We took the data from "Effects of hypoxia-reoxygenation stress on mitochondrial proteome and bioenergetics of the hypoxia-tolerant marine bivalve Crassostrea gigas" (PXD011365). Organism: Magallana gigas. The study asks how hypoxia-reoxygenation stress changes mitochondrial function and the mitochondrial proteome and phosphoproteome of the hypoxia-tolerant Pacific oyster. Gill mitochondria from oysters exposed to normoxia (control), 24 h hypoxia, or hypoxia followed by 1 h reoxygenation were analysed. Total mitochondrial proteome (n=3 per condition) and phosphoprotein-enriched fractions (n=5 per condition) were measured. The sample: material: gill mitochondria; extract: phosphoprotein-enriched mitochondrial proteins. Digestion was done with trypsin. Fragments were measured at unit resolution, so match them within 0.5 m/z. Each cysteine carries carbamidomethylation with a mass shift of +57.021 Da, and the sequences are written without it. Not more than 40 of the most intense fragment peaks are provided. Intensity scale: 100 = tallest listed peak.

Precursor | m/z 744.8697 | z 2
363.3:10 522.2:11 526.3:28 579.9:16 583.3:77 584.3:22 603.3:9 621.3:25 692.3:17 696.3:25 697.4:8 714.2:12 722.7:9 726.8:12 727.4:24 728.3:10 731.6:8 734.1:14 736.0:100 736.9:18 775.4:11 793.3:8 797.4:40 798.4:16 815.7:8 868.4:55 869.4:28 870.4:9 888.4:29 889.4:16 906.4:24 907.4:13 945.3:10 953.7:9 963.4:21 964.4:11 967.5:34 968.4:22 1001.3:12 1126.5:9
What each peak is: 363.3 -> y3 +TSR, 526.3 -> y4 +Y, 583.3 -> y5 +G, 696.3 -> y6 +L, 797.4 -> y7 +T, 868.4 -> y8 +A, 967.5 -> y9 +V, 522.2 -> b5, 621.3 -> b6 +V, 692.3 -> b7 +A, 793.3 -> b8 +T, 906.4 -> b9 +L, 963.4 -> b10 +G, 1126.5 -> b11 +Y, 603.3 -> b6-H2O, 775.4 -> b8-H2O, 888.4 -> b9-H2O, 736.0 -> precursor-H2O(2+), 584.3 -> y5 13C, 697.4 -> y6 13C, 798.4 -> y7 13C, 869.4 -> y8 13C, 889.4 -> b9-H2O 13C, 907.4 -> b9 13C, 964.4 -> b10 13C, 968.4 -> y9 13C
Possible sequences:
- YAESAVATLGYTSR - secure, 99%
Modifications: none | Precursor mass error: -0.5 ppm | Explained intensity: 80% | Source protein: Inactive hydroxysteroid dehydrogenase-like protein 1 (CGI_10001310, K1PEM6) | Position in protein: 337-350 | Residues whose order the peaks leave open: Y1-A5, T12-R14